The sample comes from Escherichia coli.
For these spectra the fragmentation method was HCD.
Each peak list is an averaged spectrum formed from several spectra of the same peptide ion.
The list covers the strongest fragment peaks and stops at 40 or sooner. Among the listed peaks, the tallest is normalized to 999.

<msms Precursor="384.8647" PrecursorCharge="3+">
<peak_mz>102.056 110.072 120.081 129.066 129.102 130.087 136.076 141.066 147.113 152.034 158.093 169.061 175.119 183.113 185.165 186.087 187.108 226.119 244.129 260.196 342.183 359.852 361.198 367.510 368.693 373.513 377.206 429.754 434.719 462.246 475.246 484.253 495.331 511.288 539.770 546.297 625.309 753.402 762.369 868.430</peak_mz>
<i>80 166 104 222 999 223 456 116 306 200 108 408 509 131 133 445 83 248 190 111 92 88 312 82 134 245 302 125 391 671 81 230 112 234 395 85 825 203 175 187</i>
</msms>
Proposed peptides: {"GQVDKYTWR": 0.99}
Mods: none | Chemical formula: C52H77N15O15 | Monoisotopic mass: 1151.5724 Da | Bond coverage: 7 of 8 | Protein's organism: Escherichia coli | Stretches of unproven order: G1-Q2
Fragment ions:
| m/z | ion |
|---|---|
| 136.076 | Y immonium |
| 158.093 | a2 |
| 169.061 | b2-NH3 |
| 175.119 | y1 |
| 186.087 | b2 |
| 244.129 | internal-DK |
| 361.198 | y2 |
| 368.693 | y5-NH3++ |
| 377.206 | y5++ |
| 434.719 | y6++ |
| 462.246 | y3 |
| 475.246 | y7-H2O++ |
| 484.253 | y7++ |
| 539.770 | y8-NH3++ |
| 625.309 | y4 |
| 753.402 | y5 |
| 868.430 | y6 |